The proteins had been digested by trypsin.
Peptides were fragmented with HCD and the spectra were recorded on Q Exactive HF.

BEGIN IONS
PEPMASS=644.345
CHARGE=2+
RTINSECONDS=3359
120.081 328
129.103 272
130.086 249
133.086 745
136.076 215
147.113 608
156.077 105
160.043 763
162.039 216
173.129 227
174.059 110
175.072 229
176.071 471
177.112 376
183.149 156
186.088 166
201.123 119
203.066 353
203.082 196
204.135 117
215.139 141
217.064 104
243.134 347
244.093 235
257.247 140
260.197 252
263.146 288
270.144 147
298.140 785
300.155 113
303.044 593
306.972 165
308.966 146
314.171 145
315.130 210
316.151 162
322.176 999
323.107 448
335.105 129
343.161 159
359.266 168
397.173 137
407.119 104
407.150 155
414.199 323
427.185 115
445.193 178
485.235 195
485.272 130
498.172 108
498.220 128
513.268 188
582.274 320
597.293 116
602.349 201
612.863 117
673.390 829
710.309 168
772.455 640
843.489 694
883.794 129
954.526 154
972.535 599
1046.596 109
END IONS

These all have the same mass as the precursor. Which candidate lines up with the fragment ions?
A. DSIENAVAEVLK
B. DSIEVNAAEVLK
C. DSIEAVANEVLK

DSIEAVANEVLK, option C. Count of matched b and y ions: 8 for A, 8 for B and 11 for C.

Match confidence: confident
Peak annotations: {"147.113": "y1", "260.197": "y2", "359.266": "y3", "602.349": "y5", "673.390": "y6", "772.455": "y7", "843.489": "y8", "972.535": "y9", "203.066": "b2", "316.151": "b3", "445.193": "b4", "129.103": "y1-H2O", "130.086": "y1-NH3", "954.526": "y9-H2O", "298.140": "b3-H2O", "427.185": "b4-H2O", "498.220": "b5-H2O", "597.293": "b6-H2O", "175.072": "a2", "300.155": "internal EAV", "314.171": "internal IEA", "315.130": "internal ANE", "343.161": "internal NEV", "414.199": "internal VANE"}